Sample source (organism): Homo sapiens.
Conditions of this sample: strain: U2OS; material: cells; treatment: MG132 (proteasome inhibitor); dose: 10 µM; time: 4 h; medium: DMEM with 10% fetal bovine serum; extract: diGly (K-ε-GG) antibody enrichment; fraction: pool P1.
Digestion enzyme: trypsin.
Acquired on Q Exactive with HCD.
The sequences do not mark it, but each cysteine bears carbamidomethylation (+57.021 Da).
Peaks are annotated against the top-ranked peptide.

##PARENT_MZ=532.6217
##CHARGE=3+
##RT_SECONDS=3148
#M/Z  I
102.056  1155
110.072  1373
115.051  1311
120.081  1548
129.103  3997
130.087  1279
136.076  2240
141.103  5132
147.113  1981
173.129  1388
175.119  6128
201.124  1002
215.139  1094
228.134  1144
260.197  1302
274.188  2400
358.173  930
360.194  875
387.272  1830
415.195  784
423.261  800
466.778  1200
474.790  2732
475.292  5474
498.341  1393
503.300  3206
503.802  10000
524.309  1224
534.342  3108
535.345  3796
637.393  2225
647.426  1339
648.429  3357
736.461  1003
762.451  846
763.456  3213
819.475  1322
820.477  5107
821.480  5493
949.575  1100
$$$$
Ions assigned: imm. E (102.06), y1-H2O (129.10), y1-NH3 (130.09), imm. Y (136.08), y1 (147.11), b2 (228.13), y2 (260.20), y3 (423.26), y4 (524.31), y5 (637.39), y6 (736.46)
ID: VQK[GG]M[Oxidation]NEVLTYIK, good
Elemental formula: C70H118N18O22S
Monoisotopic mass: 1594.8389 Da
Bond coverage: 7 of 11
Protein: ATP-binding cassette sub-family C member 5 (ABCC5, O15440)
Protein positions: 355-366
Observed mass: 1594.843 Da
Order not fixed by the main ion series: V1-Q2, K3-E6